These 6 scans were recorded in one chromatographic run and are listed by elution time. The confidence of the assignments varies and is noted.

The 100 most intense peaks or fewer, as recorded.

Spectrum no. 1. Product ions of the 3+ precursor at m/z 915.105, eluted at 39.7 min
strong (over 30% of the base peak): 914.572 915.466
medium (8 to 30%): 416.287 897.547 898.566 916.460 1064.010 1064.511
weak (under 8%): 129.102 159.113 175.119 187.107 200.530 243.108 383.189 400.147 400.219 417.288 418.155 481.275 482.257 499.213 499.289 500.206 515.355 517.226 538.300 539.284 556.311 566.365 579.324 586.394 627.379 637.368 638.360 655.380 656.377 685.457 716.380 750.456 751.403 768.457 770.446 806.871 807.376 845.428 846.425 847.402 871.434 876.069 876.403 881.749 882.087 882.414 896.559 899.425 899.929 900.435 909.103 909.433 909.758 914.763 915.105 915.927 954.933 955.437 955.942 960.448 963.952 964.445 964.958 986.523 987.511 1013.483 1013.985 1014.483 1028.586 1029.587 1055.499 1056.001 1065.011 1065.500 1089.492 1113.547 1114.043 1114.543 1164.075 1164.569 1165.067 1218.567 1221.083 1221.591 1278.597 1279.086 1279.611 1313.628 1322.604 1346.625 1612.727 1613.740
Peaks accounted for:
1064.511: y18 2+ iso1
1064.010: y18 2+
1065.011: y18 2+ iso2
1114.043: y19 2+ iso1
1113.547: y19 2+
899.425: y15 2+
1013.483: y17 2+
1114.543: y19 2+ iso2
963.952: y16 2+
909.103: precursor-NH3 3+
899.929: y15 2+ iso1
964.445: y16 2+ iso1
909.433: precursor-NH3 3+ iso1
1013.985: y17 2+ iso1
806.871: y13 2+
175.119: y1
915.105: precursor 3+ iso1
1164.569: y20 2+ iso1
845.428: y7
499.213: b5-H2O
1055.499: y18-NH3 2+
900.435: y15 2+ iso2
1089.492: y9
1221.591: y21 2+ iso1
517.226: b5
881.749: y23 3+
1164.075: y20 2+
882.087: y23 3+ iso1
807.376: y13 2+ iso1
716.380: y6
579.324: y5
187.107: b2
882.414: y23 3+ iso2
1014.483: y17 2+ iso2
1165.067: y20 2+ iso2
159.113: a2
960.448: y8
500.206: b5-NH3
418.155: internal SDNT
1346.625: y11
1612.727: y13
1278.597: y22 2+
914.763: precursor 3+
1221.083: y21 2+
1056.001: y18-NH3 2+ iso1
954.933: y16-H2O 2+
955.942: y16-H2O 2+ iso2
1613.740: y13 iso1
846.425: y7 iso1
955.437: y16-H2O 2+ iso1
What it could be:
1. VSDNTVTVEGKHEEKEDEHGFISR with an M+1 precursor [99%]

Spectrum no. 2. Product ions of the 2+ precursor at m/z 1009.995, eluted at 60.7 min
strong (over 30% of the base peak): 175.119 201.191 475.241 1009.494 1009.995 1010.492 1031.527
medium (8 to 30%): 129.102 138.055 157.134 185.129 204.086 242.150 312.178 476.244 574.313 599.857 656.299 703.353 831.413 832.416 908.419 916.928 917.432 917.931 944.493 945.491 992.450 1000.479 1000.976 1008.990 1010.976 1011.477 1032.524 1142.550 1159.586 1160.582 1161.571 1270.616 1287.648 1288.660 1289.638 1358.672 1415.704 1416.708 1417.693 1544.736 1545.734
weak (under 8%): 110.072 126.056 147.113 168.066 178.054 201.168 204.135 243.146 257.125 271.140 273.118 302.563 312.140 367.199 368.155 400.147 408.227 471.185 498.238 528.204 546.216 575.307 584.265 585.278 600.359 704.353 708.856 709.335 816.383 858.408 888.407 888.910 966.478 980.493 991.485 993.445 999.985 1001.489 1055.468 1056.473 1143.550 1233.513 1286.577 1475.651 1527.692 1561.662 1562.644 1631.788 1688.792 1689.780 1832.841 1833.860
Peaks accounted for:
1009.494: precursor 2+ iso1
475.241: y3
1031.527: y8
175.119: y1
1009.995: precursor 2+ iso2
831.413: y6
1415.704: y12
1008.990: precursor 2+
1159.586: y9
312.178: y2
1287.648: y10
574.313: y4
1416.708: y12 iso1
1032.524: y8 iso1
703.353: y5
917.432: y17 2+ iso1
157.134: a2
1160.582: y9 iso1
916.928: y17 2+
832.416: y6 iso1
1288.660: y10 iso1
1000.479: precursor-NH3 2+
1142.550: y9-NH3
476.244: y3 iso1
944.493: y7
1000.976: precursor-NH3 2+ iso1
1358.672: y11
917.931: y17 2+ iso2
1544.736: y13
945.491: y7 iso1
908.419: y17-NH3 2+
185.129: b2
1545.734: y13 iso1
242.150: b3
1270.616: y10-NH3
1143.550: y9-NH3 iso1
704.353: y5 iso1
584.265: b7-H2O
257.125: internal QQ
999.985: precursor-H2O 2+
1056.473: b12-NH3
1631.788: y14
888.910: y16 2+ iso1
858.408: b10
1688.792: y15
888.407: y16 2+
1832.841: y17
1055.468: b12-H2O
110.072: immonium H
816.383: y14 2+
1527.692: y13-NH3
What it could be:
1. AIGSGSEGAQQSLQEVYHR with an M+2 precursor [99%]

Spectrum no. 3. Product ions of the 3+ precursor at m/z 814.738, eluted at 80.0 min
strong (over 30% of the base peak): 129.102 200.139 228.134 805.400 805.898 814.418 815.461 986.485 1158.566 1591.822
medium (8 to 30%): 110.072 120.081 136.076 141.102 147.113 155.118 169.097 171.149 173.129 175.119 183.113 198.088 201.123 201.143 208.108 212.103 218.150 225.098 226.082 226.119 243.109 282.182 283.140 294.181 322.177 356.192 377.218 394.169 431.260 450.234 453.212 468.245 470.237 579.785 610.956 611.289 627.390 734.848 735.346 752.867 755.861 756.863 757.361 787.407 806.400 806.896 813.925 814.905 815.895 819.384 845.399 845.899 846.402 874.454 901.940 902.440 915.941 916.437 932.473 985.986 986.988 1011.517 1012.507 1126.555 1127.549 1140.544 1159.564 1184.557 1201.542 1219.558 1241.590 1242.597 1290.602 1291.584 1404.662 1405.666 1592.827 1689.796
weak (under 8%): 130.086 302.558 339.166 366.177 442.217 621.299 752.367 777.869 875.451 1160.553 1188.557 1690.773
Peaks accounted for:
200.139: a2
129.102: y1-H2O
228.134: b2
986.485: y18 2+ iso1
356.192: b3
985.986: y18 2+
845.399: y15 2+
1241.590: y11
986.988: y18 2+ iso2
845.899: y15 2+ iso1
874.454: y8
1404.662: y12
147.113: y1
136.076: immonium Y
1011.517: y9
468.245: internal PAIAD
218.150: y2
627.390: y6
1242.597: y11 iso1
110.072: immonium H
1405.666: y12 iso1
787.407: y7
283.140: internal NPA
902.440: y16 2+ iso1
1689.796: y15
201.123: y2-NH3
846.402: y15 2+ iso2
901.940: y16 2+
282.182: internal PAI
1140.544: y10
453.212: b4-NH3
431.260: y4
201.143: a2 iso1
470.237: b4
752.867: y13 2+ iso1
130.086: y1-NH3
875.451: y8 iso1
752.367: y13 2+
339.166: b3-NH3
621.299: y11 2+
What it could be:
1. NIQNPAIADVYTEHSC(+57.02)PVNVAK with an M+2 precursor [99%]

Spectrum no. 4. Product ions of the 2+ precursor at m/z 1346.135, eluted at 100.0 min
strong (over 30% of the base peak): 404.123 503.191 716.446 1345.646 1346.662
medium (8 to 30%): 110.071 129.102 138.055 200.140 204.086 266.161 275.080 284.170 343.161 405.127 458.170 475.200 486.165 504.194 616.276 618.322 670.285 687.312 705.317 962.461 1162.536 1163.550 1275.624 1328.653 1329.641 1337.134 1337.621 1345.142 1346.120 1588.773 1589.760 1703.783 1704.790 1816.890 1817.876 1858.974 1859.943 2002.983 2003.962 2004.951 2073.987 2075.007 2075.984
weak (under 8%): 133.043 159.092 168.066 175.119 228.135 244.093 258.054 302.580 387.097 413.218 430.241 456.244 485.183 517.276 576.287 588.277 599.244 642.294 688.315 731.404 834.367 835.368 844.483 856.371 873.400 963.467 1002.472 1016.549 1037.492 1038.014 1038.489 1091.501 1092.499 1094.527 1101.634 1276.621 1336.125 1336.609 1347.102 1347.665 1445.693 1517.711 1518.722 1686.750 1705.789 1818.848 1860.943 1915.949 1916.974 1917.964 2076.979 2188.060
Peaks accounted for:
404.123: b3
503.191: b4
275.080: b2
1703.783: y14
1704.790: y14 iso1
687.312: b6
2075.007: y17 iso1
284.170: y2
1588.773: y13
616.276: b5
1816.890: y15
504.194: b4 iso1
1162.536: y9
405.127: b3 iso1
2002.983: y16
2073.987: y17
962.461: y7
343.161: internal NEV
486.165: b4-NH3
110.071: immonium H
475.200: a4
670.285: b6-NH3
266.161: y2-H2O
129.102: y1-H2O
705.317: y5
1275.624: y10
1091.501: y8
1336.609: precursor-NH3 2+
873.400: b7
387.097: b3-NH3
599.244: b5-NH3
834.367: y6
133.043: a1
576.287: y4
963.467: y7 iso1
1705.789: y14 iso2
688.315: b6 iso1
1276.621: y10 iso1
1517.711: y12
1518.722: y12 iso1
485.183: b4-H2O
1037.492: y17 2+
835.368: y6 iso1
456.244: internal NEVI
856.371: b7-NH3
159.092: immonium W
1092.499: y8 iso1
413.218: y3
1336.125: precursor-H2O 2+
588.277: a5
258.054: b2-NH3
1686.750: y14-NH3
244.093: internal NE
What it could be:
1. C(+57.02)NEVIAWLDANQLAEKEEYEHK with an M+2 precursor [99%]

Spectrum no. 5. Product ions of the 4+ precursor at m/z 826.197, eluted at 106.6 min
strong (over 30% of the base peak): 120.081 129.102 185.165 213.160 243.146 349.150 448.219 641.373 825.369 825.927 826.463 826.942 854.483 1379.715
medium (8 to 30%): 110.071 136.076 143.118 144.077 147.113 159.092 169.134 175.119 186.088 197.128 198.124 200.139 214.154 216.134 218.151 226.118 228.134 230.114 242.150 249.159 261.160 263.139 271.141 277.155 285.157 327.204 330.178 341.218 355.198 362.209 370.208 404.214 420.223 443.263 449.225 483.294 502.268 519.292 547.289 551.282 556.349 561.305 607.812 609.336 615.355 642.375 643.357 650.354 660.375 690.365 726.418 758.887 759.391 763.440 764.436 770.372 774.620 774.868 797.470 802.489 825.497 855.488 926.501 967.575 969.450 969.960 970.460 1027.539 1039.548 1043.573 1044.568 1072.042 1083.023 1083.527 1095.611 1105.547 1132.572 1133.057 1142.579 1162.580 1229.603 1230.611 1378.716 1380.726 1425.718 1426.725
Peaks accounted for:
129.102: y1-H2O
120.081: immonium F
136.076: immonium Y
1229.603: y11
216.134: b2
650.354: y6
200.139: y2-H2O
551.282: y5
1230.611: y11 iso1
147.113: y1
1425.718: y13
443.263: b4
341.218: internal NIL
726.418: b13-H2O 2+
1426.725: y13 iso1
218.151: y2
763.440: y7
198.124: b2-H2O
330.178: b3
1027.539: y9
404.214: y4
926.501: y8
1142.579: y10
556.349: b5
802.489: b7
What it could be:
1. SKNILFVIN(+0.98)KPDVYKNPVSDTYIVFGEAK with an M+2 precursor [75%]
2. SKNILFVINKPDVYKN(+0.98)PVSDTYIVFGEAK with an M+2 precursor [5%]
3. SKNILFVINKPDVYKNPVSDTYIVFGEAK with an M+3 precursor [5%]
Either deamidation, or the instrument picked a heavier isotope.

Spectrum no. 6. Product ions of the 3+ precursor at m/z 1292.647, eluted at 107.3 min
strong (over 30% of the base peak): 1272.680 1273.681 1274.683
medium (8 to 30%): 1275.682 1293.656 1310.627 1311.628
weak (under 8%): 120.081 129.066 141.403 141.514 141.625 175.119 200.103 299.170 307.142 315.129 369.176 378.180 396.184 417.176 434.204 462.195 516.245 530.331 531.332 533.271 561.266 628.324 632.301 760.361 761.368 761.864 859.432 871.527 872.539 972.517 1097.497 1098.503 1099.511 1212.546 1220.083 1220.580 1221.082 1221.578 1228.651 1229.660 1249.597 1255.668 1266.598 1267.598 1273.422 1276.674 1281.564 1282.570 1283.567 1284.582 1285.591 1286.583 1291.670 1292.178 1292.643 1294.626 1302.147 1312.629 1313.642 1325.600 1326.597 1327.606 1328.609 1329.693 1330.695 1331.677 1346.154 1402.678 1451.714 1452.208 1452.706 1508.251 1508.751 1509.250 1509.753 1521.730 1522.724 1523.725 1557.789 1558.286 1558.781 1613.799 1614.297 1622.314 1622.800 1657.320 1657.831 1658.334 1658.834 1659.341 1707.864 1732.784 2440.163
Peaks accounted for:
561.266: b6
1657.831: y30 2+ iso1
462.195: b5
1508.751: y27 2+ iso1
1509.250: y27 2+ iso2
1658.334: y30 2+ iso2
1521.730: y13
315.129: b4
1097.497: y9
1220.580: y22 2+ iso1
761.368: y13 2+
1452.208: y26 2+ iso1
859.432: b9
1658.834: y30 2+ iso3
1508.251: y27 2+
1657.320: y30 2+
1558.286: y28 2+ iso1
628.324: y5
1221.082: y22 2+ iso2
1522.724: y13 iso1
1098.503: y9 iso1
1220.083: y22 2+
1558.781: y28 2+ iso2
1509.753: y27 2+ iso3
378.180: y3
761.864: y13 2+ iso1
632.301: b7
760.361: b8
1452.706: y26 2+ iso2
434.204: a5
1328.609: y11 iso3
1326.597: y11 iso1
1451.714: y26 2+
200.103: b3
1325.600: y11
1221.578: y22 2+ iso3
1557.789: y28 2+
299.170: internal VAQ
1327.606: y11 iso2
120.081: immonium F
129.066: b2
972.517: b10
533.271: a6
307.142: y2
1523.725: y13 iso2
1099.511: y9 iso2
What it could be:
1. GAADFVAQVIVLNHPGQISNGYTPVLDC(+57.02)HTAHIAC(+57.02)K with an M+2 precursor [99%]

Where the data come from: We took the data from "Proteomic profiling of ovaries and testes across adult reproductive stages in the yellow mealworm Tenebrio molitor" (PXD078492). The biological material was derived from Tenebrio molitor. Experimental condition: material: ovary; time: 1 days post-eclosion. The digest was prepared with trypsin. MS/MS on Q Exactive HF, fragmentation by HCD.